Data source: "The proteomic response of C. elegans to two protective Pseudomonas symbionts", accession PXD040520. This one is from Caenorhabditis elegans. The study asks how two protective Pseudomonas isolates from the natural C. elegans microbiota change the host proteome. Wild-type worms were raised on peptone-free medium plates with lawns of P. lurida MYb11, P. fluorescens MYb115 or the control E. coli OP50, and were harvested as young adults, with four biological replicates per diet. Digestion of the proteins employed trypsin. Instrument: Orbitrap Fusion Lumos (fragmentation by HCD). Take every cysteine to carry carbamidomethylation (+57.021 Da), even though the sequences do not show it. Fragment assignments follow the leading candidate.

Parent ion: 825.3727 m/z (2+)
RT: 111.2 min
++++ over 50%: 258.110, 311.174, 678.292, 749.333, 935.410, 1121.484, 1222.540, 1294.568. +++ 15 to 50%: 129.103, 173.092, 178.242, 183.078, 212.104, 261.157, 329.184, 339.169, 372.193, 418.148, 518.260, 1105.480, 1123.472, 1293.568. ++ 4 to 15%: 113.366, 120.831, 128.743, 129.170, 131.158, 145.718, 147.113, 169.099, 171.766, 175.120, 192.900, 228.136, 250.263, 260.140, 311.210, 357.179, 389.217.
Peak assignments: y1-H2O at 129.103; y1 at 147.113; a2 at 173.092; b2-H2O at 183.078; int(AGV) at 228.136; b3 at 258.110; y2 at 261.157; a4 at 329.184; b4-H2O at 339.169; b4 at 357.179; y3-NH3 at 372.193; y3 at 389.217; y4 at 518.260; y5 at 678.292; y6 at 749.333; y7 at 935.410; y8 at 1121.484; y9 at 1222.540; y10 at 1293.568
Assignment: EAGVATWWACEQNK
ID confidence: very strong, 99%
Other possibilities: none
Modifications: only the fixed ones
Elemental formula: C72H104N20O23S
Precursor mass error: +0.3 ppm
Cleavages seen: 11 of 13
From protein: DUF19 domain-containing protein (nspg-9, O17954)
Location: 193-206
Species: Caenorhabditis elegans
Residues whose order the peaks leave open: E1-G3